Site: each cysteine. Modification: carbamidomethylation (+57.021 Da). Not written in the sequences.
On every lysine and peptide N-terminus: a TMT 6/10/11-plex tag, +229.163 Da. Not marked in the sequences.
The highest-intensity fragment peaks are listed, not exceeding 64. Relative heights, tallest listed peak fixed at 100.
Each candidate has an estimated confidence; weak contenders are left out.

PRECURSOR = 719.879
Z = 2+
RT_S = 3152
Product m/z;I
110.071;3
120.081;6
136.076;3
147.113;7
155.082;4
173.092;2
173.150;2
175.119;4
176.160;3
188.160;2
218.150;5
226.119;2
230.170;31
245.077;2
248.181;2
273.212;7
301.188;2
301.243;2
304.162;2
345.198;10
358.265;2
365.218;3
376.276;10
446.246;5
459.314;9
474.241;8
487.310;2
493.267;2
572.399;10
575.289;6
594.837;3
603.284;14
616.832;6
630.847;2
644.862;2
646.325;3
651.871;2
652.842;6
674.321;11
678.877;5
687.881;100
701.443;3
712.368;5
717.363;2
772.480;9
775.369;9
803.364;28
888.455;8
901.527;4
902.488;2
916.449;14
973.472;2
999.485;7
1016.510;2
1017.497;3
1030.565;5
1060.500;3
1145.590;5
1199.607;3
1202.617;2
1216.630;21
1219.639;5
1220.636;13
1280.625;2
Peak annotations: y1+ +K at 376.276, b1+ +D at 345.198, b2+ +E at 474.241, b3+ +E at 603.284, b4+ +A at 674.321, b5+ +E at 803.364, b6+ +L at 916.449, y1-H2O+ at 358.265, y2-CH4SO+ at 459.314, y3-CH4SO+ at 572.399, y4-CH4SO+ at 701.443, y5-CH4SO+ at 772.480, y6-CH4SO+ at 901.527, y7-CH4SO+ at 1030.565, b7-CH4SO+ at 999.485, a2+ at 446.246, a3+ at 575.289, a4+ at 646.325, a5+ at 775.369, a6+ at 888.455, p-CH4SO++ at 687.881, whole tag at 230.170
Candidates: {"DEEAELM[Oxidation]K": "almost certain, 99%"}
Modified residues: oxidation on M7
Calculated monoisotopic mass: 1437.7427 Da
Explained intensity: 66%
Cleavages seen: 7 of 7
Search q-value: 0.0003
From protein: NADH dehydrogenase [ubiquinone] 1 alpha subcomplex subunit 13 (ND-B16.6, Q9W402)
Species: Drosophila melanogaster
Neutral mass: 1437.743 Da

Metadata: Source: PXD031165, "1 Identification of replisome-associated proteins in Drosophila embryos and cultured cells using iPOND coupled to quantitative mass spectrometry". Sample source (organism): Drosophila melanogaster. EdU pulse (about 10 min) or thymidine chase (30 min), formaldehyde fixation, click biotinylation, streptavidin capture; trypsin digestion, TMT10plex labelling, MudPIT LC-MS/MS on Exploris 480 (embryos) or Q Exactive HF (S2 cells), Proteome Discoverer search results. Sample details: extract: iPOND streptavidin pull-down of EdU-labelled nascent chromatin; multiplexed conditions: EdU pulse and thymidine chase replicates. The proteins had been digested by trypsin. Spectra were acquired by HCD fragmentation.